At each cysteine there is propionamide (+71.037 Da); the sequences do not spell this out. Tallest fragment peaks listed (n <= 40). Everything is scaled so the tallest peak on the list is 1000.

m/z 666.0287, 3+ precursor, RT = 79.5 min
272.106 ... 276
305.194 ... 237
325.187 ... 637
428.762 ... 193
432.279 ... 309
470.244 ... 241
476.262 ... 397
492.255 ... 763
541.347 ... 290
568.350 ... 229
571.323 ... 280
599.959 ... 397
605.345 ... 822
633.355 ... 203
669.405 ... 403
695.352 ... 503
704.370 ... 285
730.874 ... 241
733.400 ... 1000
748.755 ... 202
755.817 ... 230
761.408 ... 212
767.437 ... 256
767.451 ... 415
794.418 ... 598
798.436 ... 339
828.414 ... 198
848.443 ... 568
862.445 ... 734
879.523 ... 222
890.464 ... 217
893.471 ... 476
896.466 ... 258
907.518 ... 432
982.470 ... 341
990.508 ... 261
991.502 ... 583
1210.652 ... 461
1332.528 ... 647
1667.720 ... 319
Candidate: VLPNLPCVVQEGAIVM[+15.9949]AR
How sure: highly likely, 90%
Also possible: none close
Monoisotopic mass: 1995.0645 Da
Error: -0.1 ppm
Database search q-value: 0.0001
Precursor neutral mass: 1995.064 Da
Order taken from the database: V1-V8, G12-A13, V15-R18
Interpreted peaks:
733.40,y7
605.35,y5
492.26,y4
862.45,y8
325.19,internal LPN
695.35,internal PNLPCV
907.52,b8
669.41,y7-CH4SO
541.35,y5-CH4SO
990.51,y9
470.24,internal PCVV
890.46,b8-NH3

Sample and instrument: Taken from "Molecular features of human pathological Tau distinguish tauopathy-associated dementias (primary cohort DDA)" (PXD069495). The biological material was derived from Homo sapiens. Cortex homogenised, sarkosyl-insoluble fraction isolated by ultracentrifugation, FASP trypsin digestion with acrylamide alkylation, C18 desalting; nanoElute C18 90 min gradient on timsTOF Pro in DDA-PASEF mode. The sample: material: cerebral cortex; clinical group: chronic traumatic encephalopathy; extract: sarkosyl-insoluble fraction. Digestion enzyme: trypsin. Spectrometer: timsTOF Pro.